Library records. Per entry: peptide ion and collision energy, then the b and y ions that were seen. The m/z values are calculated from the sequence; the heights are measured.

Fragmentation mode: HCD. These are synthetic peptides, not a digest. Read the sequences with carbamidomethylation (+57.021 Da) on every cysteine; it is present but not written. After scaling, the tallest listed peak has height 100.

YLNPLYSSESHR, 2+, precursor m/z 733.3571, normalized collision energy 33
175.119 14 y1
277.155 46 b2
312.178 4 y2
391.198 15 b3
399.210 10 y3
433.194 3 y7²⁺
488.250 7 b4
489.736 5 y8²⁺
528.253 5 y4
538.262 30 y9²⁺
595.283 14 y10²⁺
601.334 1 b5
615.284 14 y5
702.317 49 y6
764.398 2 b6
865.380 70 y7
978.464 18 y8
1075.517 100 y9
1189.560 23 y10

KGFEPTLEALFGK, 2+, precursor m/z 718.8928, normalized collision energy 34
147.113 29 y1
186.124 29 b2
204.134 100 y2
333.192 18 b3
351.203 91 y3
387.213 1 b7²⁺
451.735 10 b8²⁺
462.235 42 b4
464.287 23 y4
487.253 10 b9²⁺
488.279 9 y9²⁺
535.324 22 y5
543.795 1 b10²⁺
559.287 2 b5
617.329 1 b11²⁺
645.840 1 b12²⁺
660.335 5 b6
664.366 12 y6
773.419 11 b7
777.451 6 y7
878.498 6 y8
902.462 18 b8
973.499 35 b9
975.551 70 y9
1086.583 38 b10
1104.594 11 y10
1233.651 13 b11
1251.662 6 y11
1290.673 5 b12
1308.683 23 y12

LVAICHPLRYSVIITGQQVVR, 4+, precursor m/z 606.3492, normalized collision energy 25
175.119 19 y1
213.160 31 b2
251.161 6 y4²⁺
274.187 10 y2
284.197 6 b3
373.256 14 y3
394.225 14 y7²⁺
501.314 34 y4
629.373 18 y5
655.856 34 b11²⁺
676.039 9 y17³⁺
686.394 62 y6
705.390 60 b12²⁺
713.733 6 y18³⁺
737.412 97 y19³⁺
761.932 100 b13²⁺
770.435 37 y20³⁺
787.442 48 y7
818.474 31 b14²⁺
865.010 11 y15²⁺
868.998 5 b15²⁺
900.526 13 y8
961.538 8 b17²⁺
1013.610 7 y9
1025.567 6 b18²⁺

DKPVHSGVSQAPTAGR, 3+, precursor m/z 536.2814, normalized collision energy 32
175.119 2 y1
232.140 2 y2
244.129 6 b2
251.143 31 y5²⁺
286.661 1 y6²⁺
289.158 1 b5²⁺
303.178 5 y3
332.674 2 b6²⁺
341.182 1 b3
361.185 3 b7²⁺
394.206 1 y8²⁺
404.225 12 y4
410.719 5 b8²⁺
454.235 3 b9²⁺
501.278 100 y5
518.265 8 b10²⁺
553.783 5 b11²⁺
572.315 34 y6
577.309 12 b5
584.297 19 y12²⁺
633.831 2 y13²⁺
664.341 5 b6
682.357 29 y14²⁺
700.374 11 y7
721.363 1 b7
746.405 1 y15²⁺
787.406 20 y8
820.431 5 b8
886.474 2 y9
907.463 3 b9
943.496 7 y10
1030.528 11 y11
1035.522 3 b10
1106.559 5 b11
1167.587 2 y12

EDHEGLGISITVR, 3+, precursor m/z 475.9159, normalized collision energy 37
175.119 27 y1
244.663 1 y4²⁺
274.187 8 y2
375.235 74 y3
382.136 15 b3
488.319 29 y4
511.178 10 b4
568.200 17 b5
575.351 100 y5
681.284 10 b6
688.435 4 y6
738.305 37 b7
745.457 5 y7
851.389 3 b8
938.421 1 b9

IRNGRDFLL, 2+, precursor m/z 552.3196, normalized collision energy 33
132.102 7 y1
245.186 3 y2
270.192 4 b2
299.183 4 b5²⁺
356.696 49 b6²⁺
430.230 8 b7²⁺
486.772 10 b8²⁺
495.778 100 y8²⁺
720.404 4 y6
834.447 19 y7

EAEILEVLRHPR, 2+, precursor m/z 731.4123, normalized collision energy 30
175.119 39 y1
201.087 7 b2
272.172 63 y2
330.130 55 b3
389.246 45 y6²⁺
409.231 62 y3
443.214 8 b4
556.298 8 b5
566.851 87 y9²⁺
631.372 7 y10²⁺
666.891 100 y11²⁺
685.340 11 b6
784.409 8 b7
1053.594 48 b9
1190.653 52 b10